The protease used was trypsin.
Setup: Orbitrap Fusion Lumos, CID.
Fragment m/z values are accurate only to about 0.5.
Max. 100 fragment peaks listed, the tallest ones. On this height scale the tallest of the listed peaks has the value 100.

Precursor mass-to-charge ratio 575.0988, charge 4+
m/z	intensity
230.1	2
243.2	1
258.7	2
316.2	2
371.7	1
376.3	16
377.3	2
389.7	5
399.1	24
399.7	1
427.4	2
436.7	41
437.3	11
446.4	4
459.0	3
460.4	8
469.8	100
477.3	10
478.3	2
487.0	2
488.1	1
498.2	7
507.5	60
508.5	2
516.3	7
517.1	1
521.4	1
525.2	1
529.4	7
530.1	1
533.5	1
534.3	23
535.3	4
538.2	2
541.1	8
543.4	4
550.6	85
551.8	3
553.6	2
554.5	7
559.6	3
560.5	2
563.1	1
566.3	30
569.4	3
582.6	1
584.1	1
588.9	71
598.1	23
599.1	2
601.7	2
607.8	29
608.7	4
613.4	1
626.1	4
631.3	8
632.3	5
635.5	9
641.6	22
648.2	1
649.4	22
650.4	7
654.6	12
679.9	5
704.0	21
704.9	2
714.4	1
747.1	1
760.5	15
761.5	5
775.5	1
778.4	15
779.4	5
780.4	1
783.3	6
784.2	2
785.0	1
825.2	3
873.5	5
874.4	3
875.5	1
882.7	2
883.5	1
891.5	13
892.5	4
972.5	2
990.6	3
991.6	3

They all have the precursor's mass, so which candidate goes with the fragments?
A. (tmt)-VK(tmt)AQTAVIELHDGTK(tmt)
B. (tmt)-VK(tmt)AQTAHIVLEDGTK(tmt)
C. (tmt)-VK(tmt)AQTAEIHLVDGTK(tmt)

Answer: B
Ion types: b and y; matched: 13 for A, 25 for B and 16 for C.

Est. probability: 99%
Peak annotations:
469.8: b9+++
550.6: b11+++
588.9: b12+++ or b7-H2O++
507.5: b10+++
436.7: b8+++
607.8: b13+++
399.1: b7+++
534.3: y3
598.1: b7++
641.6: b14+++
649.4: y4
704.0: b9++
376.3: y1
760.5: b10++
778.4: y5
891.5: y6
654.6: b8++
477.3: y2
631.3: y4-H2O
529.4: b6++
650.4: y4 13C
516.3: y3-H2O
779.4: y5 13C
389.7: y5++
535.3: y3 13C
892.5: y6 13C
825.2: b11++
990.6: y7
377.3: y1 13C
972.5: y7-H2O
478.3: y2 13C
517.1: y3-H2O 13C